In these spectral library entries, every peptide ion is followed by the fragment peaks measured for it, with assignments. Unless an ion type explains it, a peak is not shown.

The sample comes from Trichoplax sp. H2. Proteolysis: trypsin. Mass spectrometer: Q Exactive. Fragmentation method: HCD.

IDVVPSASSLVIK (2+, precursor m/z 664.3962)
129.102 | 153 "y1-H2O+" / 130.086 | 99 "y1-NH3+" / 147.112 | 204 "y1+" / 157.097 | 89 "internal PS-CO" / 171.149 | 399 "internal VV-CO" / 185.092 | 114 "internal PS" / 199.144 | 103 "internal VV" / 201.123 | 455 "a2+" / 215.102 | 81 "internal DV" / 229.118 | 407 "b2+"
260.197 | 120 "y2+" / 284.162 | 77 "internal VPS" / 300.190 | 79 "a3+" / 314.171 | 45 "internal DVV" / 328.186 | 810 "b3+" / 343.160 | 204 "internal PSAS" / 355.194 | 83 "internal VPSA" / 399.259 | 114 "a4+" / 427.252 | 77 "b4+" / 451.270 | 199 "y9++"
543.279 | 80 "internal PSASSL" / 804.483 | 46 "y8+" / 901.533 | 999 "y9+" / 1000.592 | 102 "y10+"
Match probability: 99%

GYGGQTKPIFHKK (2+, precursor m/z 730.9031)
110.071 | 426 "immonium H" / 129.102 | 709 "y1-H2O+" / 136.075 | 285 "immonium Y" / 147.112 | 144 "y1+" / 193.096 | 515 "a2+" / 221.091 | 87 "b2+" / 230.149 | 99 "internal TK" / 243.108 | 91 "internal GGQ" / 257.197 | 103 "y2-H2O+" / 266.160 | 250 "internal HK"
275.208 | 544 "y2+" / 335.136 | 72 "b4+" / 412.267 | 148 "y3+" / 413.231 | 75 "internal FHK" / 446.163 | 101 "b5-NH3+" / 495.268 | 81 "internal PIFH" / 559.334 | 122 "y4+" / 564.243 | 78 "b6+" / 592.348 | 86 "y10++" / 593.807 | 127 "b11++"
620.858 | 343 "y11++" / 623.364 | 340 "internal PIFHK" / 657.851 | 999 "b12++" / 692.328 | 91 "b7+" / 722.387 | 420 "precursor-NH3++" / 769.470 | 744 "y6+" / 897.555 | 157 "y7+" / 998.613 | 110 "y8+" / 1049.532 | 262 "b10+" / 1186.589 | 379 "b11+"
Match probability: 99%

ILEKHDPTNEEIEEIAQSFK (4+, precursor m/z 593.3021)
199.180 | 363 "a2+" / 227.174 | 195 "b2+" / 294.179 | 171 "y2+" / 372.174 | 108 "internal EEI" / 381.212 | 392 "y3+" / 491.258 | 123 "y4-H2O+" / 492.245 | 190 "y4-NH3+" / 509.270 | 266 "y4+" / 571.237 | 100 "internal PTNEE" / 580.306 | 999 "y5+"
589.297 | 200 "b10++" / 644.809 | 133 "b11-H2O++" / 645.308 | 162 "b11-NH3++" / 653.813 | 646 "b11++" / 693.393 | 391 "y6+" / 710.360 | 227 "b12++" / 736.395 | 159 "b6+" / 774.872 | 271 "b13++" / 804.417 | 103 "y7-H2O+" / 822.433 | 374 "y7+"
839.391 | 187 "b14++" / 951.471 | 202 "y8+"
Match probability: 99%

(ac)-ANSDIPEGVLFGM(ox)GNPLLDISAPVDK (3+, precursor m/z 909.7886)
197.127 | 37 "internal PV" / 199.106 | 52 "internal PE-CO" / 201.123 | 40 "internal IS" / 202.081 | 171 "internal NS" / 211.143 | 48 "internal IP" / 227.101 | 84 "internal PE" / 228.097 | 429 "b2+" / 244.128 | 38 "y2-H2O+" / 262.139 | 217 "y2+" / 284.123 | 174 "internal PEG"
287.133 | 69 "a3+" / 297.118 | 187 "b3-H2O+" / 299.097 | 306 "internal NSD-H2O" / 312.154 | 107 "internal PVD" / 315.129 | 163 "b3+" / 317.108 | 418 "internal NSD" / 355.196 | 214 "internal SAPV" / 361.206 | 24 "y3+" / 383.191 | 269 "internal PEGV" / 412.144 | 671 "b4-H2O+"
430.154 | 948 "b4+" / 439.255 | 82 "internal PLLD" / 440.248 | 54 "y4-H2O+" / 458.259 | 999 "y4+" / 496.274 | 199 "internal PEGVL" / 515.243 | 43 "a5+" / 529.295 | 219 "y5+" / 543.238 | 178 "b5+" / 584.334 | 69 "y11++" / 598.322 | 39 "y6-H2O+"
616.327 | 332 "y6+" / 643.342 | 140 "internal PEGVLF" / 729.412 | 172 "y7+" / 844.437 | 222 "y8+" / 957.523 | 165 "y9+" / 1061.065 | 106 "y21-CH4SO++" / 1084.541 | 39 "y21-NH3++" / 1093.061 | 266 "y21++" / 1167.657 | 340 "y11+" / 1338.719 | 83 "y13+"
1542.782 | 107 "y15+" / 1689.848 | 65 "y16+" / 1690.840 | 76 "y16+ M+1"
Match probability: 99%